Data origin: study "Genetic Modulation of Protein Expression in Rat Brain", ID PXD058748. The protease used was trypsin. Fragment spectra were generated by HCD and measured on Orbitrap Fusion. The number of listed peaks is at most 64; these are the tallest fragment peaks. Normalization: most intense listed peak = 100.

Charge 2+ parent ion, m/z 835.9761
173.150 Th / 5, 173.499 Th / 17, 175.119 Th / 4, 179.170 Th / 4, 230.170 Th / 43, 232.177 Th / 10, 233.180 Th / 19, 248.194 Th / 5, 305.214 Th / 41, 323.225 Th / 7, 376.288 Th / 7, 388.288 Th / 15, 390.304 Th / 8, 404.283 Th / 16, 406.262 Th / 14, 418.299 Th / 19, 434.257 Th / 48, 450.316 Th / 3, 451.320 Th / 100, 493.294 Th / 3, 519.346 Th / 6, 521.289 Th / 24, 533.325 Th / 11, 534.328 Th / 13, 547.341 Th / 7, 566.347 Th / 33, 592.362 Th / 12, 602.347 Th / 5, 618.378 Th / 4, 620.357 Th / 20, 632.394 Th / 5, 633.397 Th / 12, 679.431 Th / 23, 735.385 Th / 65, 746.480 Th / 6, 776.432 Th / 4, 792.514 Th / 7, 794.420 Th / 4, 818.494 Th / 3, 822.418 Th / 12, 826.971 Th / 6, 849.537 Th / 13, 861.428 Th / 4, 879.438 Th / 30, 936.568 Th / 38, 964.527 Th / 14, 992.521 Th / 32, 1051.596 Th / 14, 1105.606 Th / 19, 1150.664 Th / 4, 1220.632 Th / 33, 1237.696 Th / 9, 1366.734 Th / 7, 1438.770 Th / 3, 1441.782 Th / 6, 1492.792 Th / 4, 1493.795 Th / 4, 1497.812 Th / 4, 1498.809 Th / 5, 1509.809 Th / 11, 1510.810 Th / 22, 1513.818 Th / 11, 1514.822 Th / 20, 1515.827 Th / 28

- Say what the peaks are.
  451.32 = y(1), 566.35 = y(2), 679.43 = y(3), 792.51 = y(4), 849.54 = y(5), 936.57 = y(6), 1051.60 = y(7), 1150.66 = y(8), 1237.70 = y(9), 434.26 = b(1), 521.29 = b(2), 620.36 = b(3), 735.39 = b(4), 822.42 = b(5), 879.44 = b(6), 992.52 = b(7), 1105.61 = b(8), 1220.63 = b(9), 602.35 = b(3)-H2O, 861.43 = b(6)-H2O, 406.26 = a(1), 493.29 = a(2), 592.36 = a(3), 794.42 = a(5), 964.53 = a(7), 826.97 = parent-H2O++, 305.21 = intact tag

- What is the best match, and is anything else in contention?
    [TMTpro]-ESVDSGLLDK[TMTpro], 99%

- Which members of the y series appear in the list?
  y1, y2, y3, y4, y5, y6, y7, y8 and y9.

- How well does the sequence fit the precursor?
  Theory gives m/z 835.9765; the error is then -0.4 ppm.

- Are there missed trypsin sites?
  The peptide contains none.